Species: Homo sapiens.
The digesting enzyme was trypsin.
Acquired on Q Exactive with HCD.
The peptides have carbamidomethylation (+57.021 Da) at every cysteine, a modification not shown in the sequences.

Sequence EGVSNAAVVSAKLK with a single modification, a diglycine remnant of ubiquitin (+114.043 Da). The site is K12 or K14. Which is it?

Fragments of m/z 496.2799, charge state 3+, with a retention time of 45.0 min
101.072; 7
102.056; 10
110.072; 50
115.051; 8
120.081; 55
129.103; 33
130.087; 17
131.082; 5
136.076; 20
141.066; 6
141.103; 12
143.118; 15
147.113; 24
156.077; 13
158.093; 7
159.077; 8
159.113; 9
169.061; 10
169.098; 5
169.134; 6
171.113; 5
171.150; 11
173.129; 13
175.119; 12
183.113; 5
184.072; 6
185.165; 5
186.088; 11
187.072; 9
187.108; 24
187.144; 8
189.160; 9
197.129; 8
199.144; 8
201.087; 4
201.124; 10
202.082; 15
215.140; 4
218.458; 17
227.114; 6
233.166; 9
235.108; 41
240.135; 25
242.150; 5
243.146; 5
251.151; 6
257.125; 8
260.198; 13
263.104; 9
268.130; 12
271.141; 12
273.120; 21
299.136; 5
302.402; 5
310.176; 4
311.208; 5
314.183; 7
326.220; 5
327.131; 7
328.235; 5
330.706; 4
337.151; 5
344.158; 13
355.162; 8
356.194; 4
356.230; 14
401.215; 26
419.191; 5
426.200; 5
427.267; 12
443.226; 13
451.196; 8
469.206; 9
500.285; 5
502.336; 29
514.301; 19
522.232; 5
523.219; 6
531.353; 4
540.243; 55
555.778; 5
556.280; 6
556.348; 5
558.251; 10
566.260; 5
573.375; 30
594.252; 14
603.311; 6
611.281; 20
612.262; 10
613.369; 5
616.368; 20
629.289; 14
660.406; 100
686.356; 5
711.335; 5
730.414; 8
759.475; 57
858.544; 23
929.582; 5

On the basis of y(1) at 147.113 and y(2) at 260.198, the site that fits is K12, not K14. K12 is the modified position, so the peptide reads EGVSNAAVVSAK(gg)LK.

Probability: 99%
Fragment assignments:
a(1)	102.056
y(1)-H2O	129.103
y(1)-NH3	130.087
y(1)	147.113
a(2)	159.077
b(2)-H2O	169.061
b(2)	187.072
AAV internal	242.150
NAA internal	257.125
y(2)	260.198
b(3)-H2O	268.130
SNA internal	273.120
y(5)++	330.706
SNAA internal	344.158
b(4)-H2O	355.162
NAAV internal	356.194
SAK(gg) internal	401.215
AK(gg)L internal	427.267
b(5)-H2O	469.206
VSAK(gg) internal	500.285
y(3)	502.336
SAK(gg)L internal	514.301
b(6)-H2O	540.243
y(4)-NH3	556.348
b(6)	558.251
y(4)	573.375
b(7)-H2O	611.281
b(7)-NH3	612.262
b(7)	629.289
y(5)	660.406
b(8)-NH3	711.335
y(6)	759.475
y(7)	858.544
y(8)	929.582